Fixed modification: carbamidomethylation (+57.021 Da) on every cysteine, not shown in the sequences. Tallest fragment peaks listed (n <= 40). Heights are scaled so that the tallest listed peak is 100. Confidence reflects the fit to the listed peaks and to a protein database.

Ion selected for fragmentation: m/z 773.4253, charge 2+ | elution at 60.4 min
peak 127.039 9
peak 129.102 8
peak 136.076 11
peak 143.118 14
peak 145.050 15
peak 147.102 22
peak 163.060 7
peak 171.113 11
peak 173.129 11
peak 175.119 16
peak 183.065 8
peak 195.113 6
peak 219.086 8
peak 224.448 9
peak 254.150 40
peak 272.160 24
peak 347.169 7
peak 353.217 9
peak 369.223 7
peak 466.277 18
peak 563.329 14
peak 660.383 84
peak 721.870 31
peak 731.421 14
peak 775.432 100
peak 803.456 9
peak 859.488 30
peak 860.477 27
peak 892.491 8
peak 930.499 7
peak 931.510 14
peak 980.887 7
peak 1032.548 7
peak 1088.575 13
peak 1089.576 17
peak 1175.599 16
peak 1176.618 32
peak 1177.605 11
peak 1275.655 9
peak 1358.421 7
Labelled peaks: 175.119 (y1), 369.223 (y3), 466.277 (y4), 563.329 (y5), 660.383 (y6), 731.421 (y7), 859.488 (y9), 930.499 (y10), 1088.575 (y12), 1175.599 (y13), 171.113 (b2), 272.160 (b3), 1177.605 (b14), 254.150 (b3-H2O), 353.217 (b4-H2O), 143.118 (a2), 195.113 (int(PP)), 1089.576 (y12+i)
Best match: GITVSGTAGAAPPPPPR
Probability correct: 0.99
Calculated mass: 1544.8311 Da
Error: +3.2 ppm
Explained intensity: 49%
Neutral mass: 1544.836 Da

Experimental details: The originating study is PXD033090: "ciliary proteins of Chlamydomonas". The sample was obtained from Chlamydomonas reinhardtii. Recorded for this sample: strain: 21gr (CC-1690, mt+); genotype: wild type; material: cilia. Protein cleavage by trypsin. Recorded with HCD fragmentation (instrument: Q Exactive HF).